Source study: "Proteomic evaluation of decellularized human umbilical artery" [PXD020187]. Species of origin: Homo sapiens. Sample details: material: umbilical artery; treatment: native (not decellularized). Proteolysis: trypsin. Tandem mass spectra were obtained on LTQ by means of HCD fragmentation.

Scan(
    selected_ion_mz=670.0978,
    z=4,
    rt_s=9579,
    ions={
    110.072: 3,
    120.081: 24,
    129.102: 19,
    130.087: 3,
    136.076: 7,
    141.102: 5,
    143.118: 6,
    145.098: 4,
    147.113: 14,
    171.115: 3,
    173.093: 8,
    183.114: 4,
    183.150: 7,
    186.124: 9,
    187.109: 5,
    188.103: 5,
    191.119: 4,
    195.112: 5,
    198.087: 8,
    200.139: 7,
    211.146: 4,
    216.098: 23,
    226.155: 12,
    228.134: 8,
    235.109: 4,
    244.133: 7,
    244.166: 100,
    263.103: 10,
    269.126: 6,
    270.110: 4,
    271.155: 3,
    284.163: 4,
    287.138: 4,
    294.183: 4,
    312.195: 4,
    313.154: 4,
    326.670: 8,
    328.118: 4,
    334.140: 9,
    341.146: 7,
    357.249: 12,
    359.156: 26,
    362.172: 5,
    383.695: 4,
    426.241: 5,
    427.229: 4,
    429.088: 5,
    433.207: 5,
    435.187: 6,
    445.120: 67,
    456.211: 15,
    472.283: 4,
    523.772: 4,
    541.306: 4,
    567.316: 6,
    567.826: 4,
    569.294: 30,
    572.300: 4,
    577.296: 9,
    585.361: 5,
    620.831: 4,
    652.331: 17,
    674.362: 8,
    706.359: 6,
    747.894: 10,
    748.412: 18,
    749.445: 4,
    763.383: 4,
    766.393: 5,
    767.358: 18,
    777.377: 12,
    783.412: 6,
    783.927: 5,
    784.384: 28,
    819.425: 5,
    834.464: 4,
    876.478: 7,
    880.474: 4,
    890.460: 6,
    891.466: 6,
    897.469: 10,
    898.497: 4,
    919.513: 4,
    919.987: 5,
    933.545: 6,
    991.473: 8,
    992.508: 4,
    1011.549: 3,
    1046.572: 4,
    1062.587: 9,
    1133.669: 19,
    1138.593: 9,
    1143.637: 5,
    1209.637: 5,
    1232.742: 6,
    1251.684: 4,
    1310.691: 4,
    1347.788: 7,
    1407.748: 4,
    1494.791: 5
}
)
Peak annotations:
ion	m/z
Imm-F	120.081
y1-H2O+	129.102
y1-NH3+	130.087
Imm-Y	136.076
VA-CO internal	143.118
TA-CO internal	145.098
y1+	147.113
VA internal	171.115
TA internal	173.093
PL-CO internal	183.150
TN-CO internal	188.103
TN-H2O internal	198.087
NL-CO internal	200.139
PL internal	211.146
TN internal	216.098
y2-H2O+	226.155
NL internal	228.134
FD-CO internal	235.109
b2+	244.133
y2+	244.166
FD internal	263.103
PLT-H2O internal	294.183
PLT internal	312.195
b6-H2O++	326.670
AFD internal	334.140
b3-H2O+	341.146
y3+	357.249
b3+	359.156
FDV internal	362.172
b7-H2O++	383.695
AFDV internal	433.207
TAFD internal	435.187
b4+	456.211
y4+	472.283
y9++	567.316
b5+	569.294
K[+57.0215]YLD internal	577.296
y5+	585.361
b6-H2O+	652.331
y11++	674.362
y12++	747.894
b7-NH3+	767.358
y13++	783.412
b7+	784.384
b8+	897.469
y7+	933.545
y8+	1062.587
y12+	1494.791
Peptide call: KDDPLTNLNTAFDVAEK[+57.0215]YLDIPK (confidence 0.75)
Measured neutral mass: 2676.362 Da